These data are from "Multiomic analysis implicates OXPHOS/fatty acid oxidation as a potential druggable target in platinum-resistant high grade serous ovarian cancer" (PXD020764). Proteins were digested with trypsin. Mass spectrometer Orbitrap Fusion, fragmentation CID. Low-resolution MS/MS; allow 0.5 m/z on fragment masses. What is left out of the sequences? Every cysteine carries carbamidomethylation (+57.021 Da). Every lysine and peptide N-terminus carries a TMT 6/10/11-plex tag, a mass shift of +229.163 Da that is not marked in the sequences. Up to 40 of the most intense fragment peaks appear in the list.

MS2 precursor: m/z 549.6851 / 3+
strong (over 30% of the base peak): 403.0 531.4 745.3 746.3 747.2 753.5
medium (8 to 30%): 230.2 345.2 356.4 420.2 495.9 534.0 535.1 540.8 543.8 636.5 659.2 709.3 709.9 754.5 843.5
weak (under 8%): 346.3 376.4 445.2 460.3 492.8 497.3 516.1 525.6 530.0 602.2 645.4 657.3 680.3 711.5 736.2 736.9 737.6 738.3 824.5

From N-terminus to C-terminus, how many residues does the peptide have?
Length: 9 residues.

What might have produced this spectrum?
TNVLGEAKK - fairly confident, 95%

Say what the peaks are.
y1 376.4; y3++ 403.0; b2 445.2; y5++ 495.9; y7++ 602.2; b8++ 636.5; b4 657.3; y8++ 659.2; b6 843.5

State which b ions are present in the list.
b2, b4, b6 and b8.

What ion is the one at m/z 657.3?
m/z 657.3 represents b4, namely the first 4 residues (TNVL), charge 1+.

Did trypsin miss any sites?
Yes, 1: after K8.

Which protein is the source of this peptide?
Immunoglobulin G-binding protein A (spa, P38507, Staphylococcus aureus), residues 137 to 145.